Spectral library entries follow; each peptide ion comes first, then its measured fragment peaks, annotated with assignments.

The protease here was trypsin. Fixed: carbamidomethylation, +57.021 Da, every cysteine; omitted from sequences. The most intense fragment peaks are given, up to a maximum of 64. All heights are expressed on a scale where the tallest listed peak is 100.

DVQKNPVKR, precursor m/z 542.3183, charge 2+
77.845 7 / 84.082 36 <immonium K-NH3> / 86.097 22 / 101.072 30 <immonium Q> / 107.743 7 / 111.302 6 / 115.136 6 / 129.102 100 / 130.087 8 / 132.163 7 /
139.199 6 / 143.119 11 / 147.113 9 / 157.134 22 / 158.865 6 / 171.113 14 / 174.026 7 / 175.119 54 <y_1> / 187.109 37 <a_2> / 213.131 6 /
215.104 38 <b_2> / 240.135 13 / 343.165 13 <b_3> / 372.849 6 / 426.267 10 / 426.760 22 <y_7-NH3++> / 428.740 34 / 429.262 7 / 435.273 24 <y_7++> / 435.783 8 /
484.808 30 <y_8++> / 486.254 27 / 498.281 32 / 499.340 35 <y_4> / 510.751 7 / 528.324 10 / 533.804 44 <parent-NH3++> / 585.301 8 <b_5> / 599.369 7 / 613.381 39 <y_5> /
670.407 9 / 711.279 7 / 741.482 23 <y_6> / 742.474 11 / 798.455 8 / 833.420 7 / 857.500 18 / 869.528 7 <y_7>
Match confidence: secure, 99%

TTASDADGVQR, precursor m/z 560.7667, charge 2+
84.045 10 <immonium Q-NH3> / 84.081 46 / 86.097 12 / 101.071 14 <immonium Q> / 101.108 9 / 110.072 10 / 129.066 9 / 129.102 99 <int GV-CO> / 130.086 43 / 133.043 13 /
136.076 10 / 145.097 11 <int TA-CO> / 147.113 22 / 157.097 23 <int GV> / 159.076 22 <int AS> / 173.092 12 <int TA> / 175.107 60 <a_2> / 175.120 41 <y_1> / 183.149 7 / 185.092 67 <b_2-H2O> /
203.102 70 <b_2> / 207.113 9 / 212.103 5 / 227.103 10 / 240.098 8 / 240.133 7 / 244.165 22 / 256.129 39 <b_3-H2O> / 275.206 5 / 288.201 15 /
328.150 8 / 346.160 12 / 363.140 9 / 400.128 8 / 416.261 10 / 424.713 10 / 436.185 5 / 459.267 51 <y_4> / 467.210 11 / 529.743 15 /
530.250 23 / 530.752 23 / 540.262 4 / 543.228 17 / 544.319 5 / 551.744 45 / 552.239 24 / 553.943 8 / 554.274 22 / 554.610 15 /
574.293 24 <y_5> / 618.338 15 / 645.332 39 <y_6> / 663.347 8 / 704.347 18 / 713.851 9 / 752.360 20 / 760.358 37 <y_7> / 847.389 78 <y_8> / 864.384 19 /
891.458 20 / 918.426 100 <y_9> / 990.518 5 / 991.521 9
Match confidence: secure, 99%